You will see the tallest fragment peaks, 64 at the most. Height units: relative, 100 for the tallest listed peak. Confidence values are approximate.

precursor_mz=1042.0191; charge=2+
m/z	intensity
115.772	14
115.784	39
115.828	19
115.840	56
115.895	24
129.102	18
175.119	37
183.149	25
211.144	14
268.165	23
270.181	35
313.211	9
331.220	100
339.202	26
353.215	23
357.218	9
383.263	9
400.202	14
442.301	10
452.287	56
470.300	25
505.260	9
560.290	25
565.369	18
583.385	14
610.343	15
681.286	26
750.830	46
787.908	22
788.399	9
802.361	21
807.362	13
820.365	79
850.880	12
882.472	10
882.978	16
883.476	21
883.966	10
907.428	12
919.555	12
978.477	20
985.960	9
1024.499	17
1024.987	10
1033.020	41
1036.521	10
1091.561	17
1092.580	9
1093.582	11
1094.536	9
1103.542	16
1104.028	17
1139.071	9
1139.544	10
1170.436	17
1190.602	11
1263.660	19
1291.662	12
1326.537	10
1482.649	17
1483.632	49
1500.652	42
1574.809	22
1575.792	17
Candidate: IGVLSLPSFYADMEGGDRR
Confidence: probable, 90%
Precursor mass error: +1.5 ppm; Bond coverage: 8 of 18; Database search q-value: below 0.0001; Protein match: Carboxyl-terminal protease (Amuc_1631, B2UM07); Species: Akkermansia muciniphila; Observed mass: 2082.024 Da
Fragment assignments: 175.119 y1, 183.149 internal-LP-CO, 211.144 internal-LP, 270.181 b3, 313.211 y2-H2O, 331.220 y2, 383.263 b4, 442.301 a5, 452.287 b5-H2O, 470.300 b5, 560.290 y5, 565.369 b6-H2O, 583.385 b6, 681.286 internal-PSFYAD, 750.830 y13++, 802.361 y7-H2O, 820.365 y7, 850.880 y15++, 907.428 y16++, 1033.020 precursor-H2O++, 1263.660 b12, 1482.649 y13-H2O, 1483.632 y13-NH3, 1500.652 y13

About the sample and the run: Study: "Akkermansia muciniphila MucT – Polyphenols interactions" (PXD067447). Organism(s): Akkermansia muciniphila ATCC BAA-835. The sample: strain: MucT (ATCC BAA-835); material: cells; medium: basal medium; treatment: vehicle control; time: 21 h. Digest: trypsin. MS2 spectra: HCD, acquired on Orbitrap Exploris 480.